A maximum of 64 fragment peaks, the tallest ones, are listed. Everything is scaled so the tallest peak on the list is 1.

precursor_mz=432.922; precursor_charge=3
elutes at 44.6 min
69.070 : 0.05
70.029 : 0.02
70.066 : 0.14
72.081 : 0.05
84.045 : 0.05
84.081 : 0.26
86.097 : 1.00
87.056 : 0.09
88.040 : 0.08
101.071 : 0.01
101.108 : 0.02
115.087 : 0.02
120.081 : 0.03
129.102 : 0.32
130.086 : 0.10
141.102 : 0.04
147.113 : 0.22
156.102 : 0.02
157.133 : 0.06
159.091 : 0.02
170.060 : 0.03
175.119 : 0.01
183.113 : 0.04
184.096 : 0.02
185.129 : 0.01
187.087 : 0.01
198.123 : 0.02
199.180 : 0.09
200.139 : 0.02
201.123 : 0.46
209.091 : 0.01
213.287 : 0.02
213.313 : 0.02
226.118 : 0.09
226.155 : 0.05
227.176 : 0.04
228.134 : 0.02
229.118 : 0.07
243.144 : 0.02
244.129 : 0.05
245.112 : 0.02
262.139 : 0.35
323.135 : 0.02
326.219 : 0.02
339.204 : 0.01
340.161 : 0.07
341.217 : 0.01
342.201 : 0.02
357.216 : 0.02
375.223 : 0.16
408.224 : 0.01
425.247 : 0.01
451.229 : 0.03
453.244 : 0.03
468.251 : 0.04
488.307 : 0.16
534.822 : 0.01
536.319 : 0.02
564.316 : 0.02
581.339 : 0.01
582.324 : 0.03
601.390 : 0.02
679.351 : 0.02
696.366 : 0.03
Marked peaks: y1 +K 147.113, y2 +D 262.139, y3 +I 375.223, y4 +L 488.307, y5 +I 601.390, y9 2+ 534.822, b2 +DL 229.118, b3 +K 357.216, b5 +PQ 582.324, b6 +N 696.366, y1-H2O 129.102, y1-NH3 130.086, y2-H2O 244.129, y2-NH3 245.112, b3-H2O 339.204, b5-H2O 564.316, a1 88.040, a2 201.123, PQ-CO internal 198.123, IL-CO internal 199.180, NI-CO internal 200.139, PQ internal 226.118, KP internal 226.155, IL internal 227.176, NI internal 228.134, PQN internal 340.161, NIL internal 341.217, LID internal 342.201, PQNI internal 453.244, Imm-P 70.066, Imm-Q-NH3 84.045, Imm-K-NH3 84.081, Imm-L/I 86.097, Imm-N 87.056, Imm-Q 101.071, Imm-K 101.108
Proposed peptide: DLKPQNILIDK
How sure: very high, 99%
Theoretical neutral mass: 1295.7449 Da
Bonds covered: 8 of 10
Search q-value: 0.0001
Measured neutral mass: 1295.744 Da
Residues whose order the peaks leave open: D1-L2, P4-Q5

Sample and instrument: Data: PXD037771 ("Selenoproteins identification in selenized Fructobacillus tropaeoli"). Organism: Fructobacillus tropaeoli. Experimental condition: strain: CRL 2034; material: cell-free extract; medium: MRSf; time: 24 h growth; extract: size-exclusion chromatography selenium peak fraction, trypsin digest. Proteolytic enzyme: trypsin. Instrument: Q Exactive HF, HCD.